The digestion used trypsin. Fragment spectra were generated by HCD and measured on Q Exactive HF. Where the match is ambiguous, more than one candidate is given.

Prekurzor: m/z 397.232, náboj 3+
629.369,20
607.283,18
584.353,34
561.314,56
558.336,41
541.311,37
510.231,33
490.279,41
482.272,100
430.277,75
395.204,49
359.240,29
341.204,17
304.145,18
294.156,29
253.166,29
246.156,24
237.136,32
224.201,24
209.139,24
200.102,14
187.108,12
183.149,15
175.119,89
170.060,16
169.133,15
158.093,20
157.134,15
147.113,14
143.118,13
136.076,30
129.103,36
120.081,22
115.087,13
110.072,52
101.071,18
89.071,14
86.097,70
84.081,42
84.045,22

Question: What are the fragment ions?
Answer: 175.119 y1 +R, 246.156 y2 +A, 359.240 y3 +L, 430.277 y4 +A, 558.336 y5 +Q, 629.369 y6 +A, 237.136 b2 +HV, 294.156 b3 +G, 490.279 b5 +PV, 561.314 b6 +A, 158.093 y1-NH3, 541.311 y5-NH3, 209.139 a2, 200.102 internal AQ, 84.045 immonium Q-NH3, 86.097 immonium L/I, 101.071 immonium Q, 110.072 immonium H

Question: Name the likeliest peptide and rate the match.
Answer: HVGPVAAQALAR (99%)

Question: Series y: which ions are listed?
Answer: y1, y2, y3, y4, y5 and y6.

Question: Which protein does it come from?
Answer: DNA ligase (ligA, A0ABY6IFE1), residues 562 to 573.

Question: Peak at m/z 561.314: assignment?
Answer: m/z 561.314, ion b6, the first 6 residues (HVGPVA), charge 1+.